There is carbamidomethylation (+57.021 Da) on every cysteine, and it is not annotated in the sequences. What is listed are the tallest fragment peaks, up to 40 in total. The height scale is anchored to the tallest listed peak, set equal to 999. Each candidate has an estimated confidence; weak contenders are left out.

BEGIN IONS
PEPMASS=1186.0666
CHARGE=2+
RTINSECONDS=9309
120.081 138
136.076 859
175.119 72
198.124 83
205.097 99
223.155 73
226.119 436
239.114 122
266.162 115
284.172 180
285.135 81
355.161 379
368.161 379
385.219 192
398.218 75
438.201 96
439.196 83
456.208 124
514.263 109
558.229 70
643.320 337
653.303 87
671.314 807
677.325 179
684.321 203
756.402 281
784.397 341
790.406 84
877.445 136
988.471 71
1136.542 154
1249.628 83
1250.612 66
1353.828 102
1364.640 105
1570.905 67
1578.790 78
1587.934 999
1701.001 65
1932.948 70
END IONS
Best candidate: FGYAPQETLDIMQSLYETHK, probability 99%
Modifications: none; Elemental formula: C107H159N25O34S; Matched intensity: 47%; Bonds covered: 13 of 19; Protein: DNA topoisomerase (traE, B1VJ64); Location: 300-319; Order taken from the database: F1-G2, P5-E7, T8-L9, M12-Q13, H19-K20
Peaks accounted for: 136.076 -> imm(Y), 355.161 -> int PQE, 368.161 -> b(3), 684.321 -> int PQETLD, 385.219 -> y(3), 284.172 -> y(2), 677.325 -> y(5), 1136.542 -> y(9), 120.081 -> imm(F), 877.445 -> y(7), 456.208 -> int PQET, 266.162 -> y(2)-H2O, 514.263 -> y(4), 1364.640 -> y(11), 205.097 -> b(2), 790.406 -> y(6), 1249.628 -> y(10), 439.196 -> b(4), 1578.790 -> y(13), 988.471 -> y(8)-NH3, 1932.948 -> y(16)
Likely interfering peptide: LGSEFHIPHGLANALLISNVIR (2+, m/z 1186.17): 175.119 -> y(1), 671.314 -> b(6), 784.397 -> b(7), 1353.828 -> y(13), 1587.934 -> y(15)

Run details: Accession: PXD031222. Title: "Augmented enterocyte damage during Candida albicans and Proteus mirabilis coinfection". Organisms in this study: Candida albicans and Proteus mirabilis HI4320. Conditions of this sample: strain: HI4320; medium: KBM cell culture medium; treatment: none (unconditioned medium); time: 5 h. Digested with trypsin. Data acquired on Q Exactive HF.